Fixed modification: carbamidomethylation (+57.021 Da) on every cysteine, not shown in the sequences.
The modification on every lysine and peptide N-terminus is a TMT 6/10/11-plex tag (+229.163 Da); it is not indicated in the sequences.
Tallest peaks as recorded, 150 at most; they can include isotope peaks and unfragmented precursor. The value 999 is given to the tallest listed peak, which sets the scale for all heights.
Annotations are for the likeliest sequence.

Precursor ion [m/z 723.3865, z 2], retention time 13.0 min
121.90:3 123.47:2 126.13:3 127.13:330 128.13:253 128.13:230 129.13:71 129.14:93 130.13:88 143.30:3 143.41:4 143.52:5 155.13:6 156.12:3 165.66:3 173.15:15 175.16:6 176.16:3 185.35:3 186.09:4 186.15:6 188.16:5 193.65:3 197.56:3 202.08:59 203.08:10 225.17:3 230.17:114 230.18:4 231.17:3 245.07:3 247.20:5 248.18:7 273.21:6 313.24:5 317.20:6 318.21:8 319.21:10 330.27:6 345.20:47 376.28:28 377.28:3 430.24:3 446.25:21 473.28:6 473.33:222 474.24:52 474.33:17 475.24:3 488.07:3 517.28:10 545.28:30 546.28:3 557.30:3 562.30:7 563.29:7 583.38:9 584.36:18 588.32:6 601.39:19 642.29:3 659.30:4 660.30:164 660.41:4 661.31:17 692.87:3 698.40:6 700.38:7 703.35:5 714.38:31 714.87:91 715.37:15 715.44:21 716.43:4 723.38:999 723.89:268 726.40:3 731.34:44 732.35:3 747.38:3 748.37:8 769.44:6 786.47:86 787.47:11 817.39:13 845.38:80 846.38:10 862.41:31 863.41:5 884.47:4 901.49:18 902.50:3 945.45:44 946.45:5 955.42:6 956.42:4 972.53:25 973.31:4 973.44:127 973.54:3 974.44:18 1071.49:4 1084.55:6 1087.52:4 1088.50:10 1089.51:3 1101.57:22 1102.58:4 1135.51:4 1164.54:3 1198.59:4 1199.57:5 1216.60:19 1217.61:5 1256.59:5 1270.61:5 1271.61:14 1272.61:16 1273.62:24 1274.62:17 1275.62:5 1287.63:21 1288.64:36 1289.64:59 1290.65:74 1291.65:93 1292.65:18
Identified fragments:
376.28: y1 +K
473.33: y2 +P
601.39: y3 +Q
786.47: y5 +AN
901.49: y6 +D
972.53: y7 +A
1101.57: y8 +E
345.20: b1 +D
474.24: b2 +E
545.28: b3 +A
660.30: b4 +D
731.34: b5 +A
845.38: b6 +N
973.44: b7 +Q
583.38: y3-H2O
584.36: y3-NH3
698.40: y4-NH3
769.44: y5-NH3
884.47: y6-NH3
1084.55: y8-NH3
642.29: b4-H2O
955.42: b7-H2O
317.20: a1
446.25: a2
517.28: a3
703.35: a5
817.39: a6
945.45: a7
714.38: p-H2O^2
714.87: p-NH3^2
723.38: p^2
186.09: AN internal
230.17: whole tag
126.13: reporter ion
127.13: reporter ion
128.13: reporter ion
128.13: reporter ion
129.13: reporter ion
129.14: reporter ion
130.13: reporter ion
231.17: whole tag isotope
377.28: y1 isotope
474.33: y2 isotope
475.24: b2 isotope
546.28: b3 isotope
661.31: b4 isotope
715.37: p-NH3^2 isotope
723.89: p^2 isotope
732.35: b5 isotope
787.47: y5 isotope
846.38: b6 isotope
902.50: y6 isotope
946.45: a7 isotope
956.42: b7-H2O isotope
973.54: y7 isotope
974.44: b7 isotope
1102.58: y8 isotope
Likeliest peptide: DEADANQPK [high]
Modified residues: only the fixed ones
Molecular formula: C55[13C]8H102N14[15N]2O22
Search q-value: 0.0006

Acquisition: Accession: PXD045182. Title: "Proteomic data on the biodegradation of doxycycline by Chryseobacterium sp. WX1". This one is from Chryseobacterium sp. P567. Conditions of this sample: strain: WX1; material: cells; time: 24 h; medium: doxycycline degradation medium. Digest: trypsin. Measured on Orbitrap Exploris 480 (HCD).